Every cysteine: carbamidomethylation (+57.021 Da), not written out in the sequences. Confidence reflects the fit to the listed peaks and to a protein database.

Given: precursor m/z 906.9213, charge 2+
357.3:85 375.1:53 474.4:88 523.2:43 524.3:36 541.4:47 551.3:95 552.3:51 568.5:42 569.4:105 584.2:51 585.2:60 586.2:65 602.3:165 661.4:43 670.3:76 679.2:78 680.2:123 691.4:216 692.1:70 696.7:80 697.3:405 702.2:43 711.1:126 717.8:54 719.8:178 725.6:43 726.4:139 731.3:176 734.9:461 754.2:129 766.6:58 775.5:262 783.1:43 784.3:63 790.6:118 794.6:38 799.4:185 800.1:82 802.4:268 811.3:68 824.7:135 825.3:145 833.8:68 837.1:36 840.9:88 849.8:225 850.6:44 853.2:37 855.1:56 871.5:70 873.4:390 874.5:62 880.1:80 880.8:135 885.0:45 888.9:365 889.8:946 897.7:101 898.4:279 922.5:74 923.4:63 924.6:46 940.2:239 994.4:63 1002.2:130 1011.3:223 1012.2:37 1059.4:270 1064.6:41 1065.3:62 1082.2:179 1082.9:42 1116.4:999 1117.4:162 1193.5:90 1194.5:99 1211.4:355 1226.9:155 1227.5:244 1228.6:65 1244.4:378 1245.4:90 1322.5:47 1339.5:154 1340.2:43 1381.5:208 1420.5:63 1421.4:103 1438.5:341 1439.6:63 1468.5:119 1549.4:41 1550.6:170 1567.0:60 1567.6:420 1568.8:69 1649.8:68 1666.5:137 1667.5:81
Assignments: {"375.1": "y3", "474.4": "y4", "551.3": "b5-H2O", "584.2": "y5-H2O", "585.2": "y5-NH3", "602.3": "y5", "679.2": "b6-H2O", "680.2": "b6-NH3", "691.4": "y13²⁺", "697.3": "b6", "719.8": "b14²⁺", "731.3": "y6", "734.9": "y14²⁺", "754.2": "b7", "799.4": "y15²⁺", "802.4": "y7", "811.3": "b8", "849.8": "y16²⁺", "873.4": "y8", "874.5": "y8 M+1", "897.7": "p-H2O²⁺", "940.2": "b9", "994.4": "b10-NH3", "1002.2": "y9", "1011.3": "b10", "1012.2": "b10 M+1", "1059.4": "y10", "1065.3": "b11-NH3", "1082.2": "b11", "1116.4": "y11", "1117.4": "y11 M+1", "1193.5": "b12-H2O", "1211.4": "b12", "1227.5": "y12-NH3", "1228.6": "y12-NH3 M+1", "1244.4": "y12", "1245.4": "y12 M+1", "1322.5": "b13-NH3", "1339.5": "b13", "1381.5": "y13", "1420.5": "b14-H2O", "1421.4": "b14-NH3", "1438.5": "b14", "1439.6": "b14 M+1", "1468.5": "y14", "1549.4": "b15-H2O", "1550.6": "b15-NH3", "1567.6": "b15", "1568.8": "b15 M+1", "1666.5": "b16", "1667.5": "b16 M+1"}
Peptide: NTESHQGGEAAEQVEVK (confident)
Formula: C73H117N23O31
Calculated mass: 1811.8286 Da
Error: -0.3 ppm
Share of listed intensity explained: 65%
Bonds covered: 16 of 16
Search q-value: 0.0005
Order not shown by the fragments: none

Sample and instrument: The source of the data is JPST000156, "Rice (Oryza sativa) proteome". The sample was prepared from Oryza sativa. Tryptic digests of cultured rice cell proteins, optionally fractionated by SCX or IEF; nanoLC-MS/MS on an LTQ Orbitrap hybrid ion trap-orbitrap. Experimental condition: material: undifferentiated cultured cells; extract: tryptic digest; fraction: SCX fraction 2. Proteins were subjected to digestion with trypsin. Measurements were performed with LTQ Orbitrap as the instrument. Expect fragment mass errors of up to 0.5 m/z.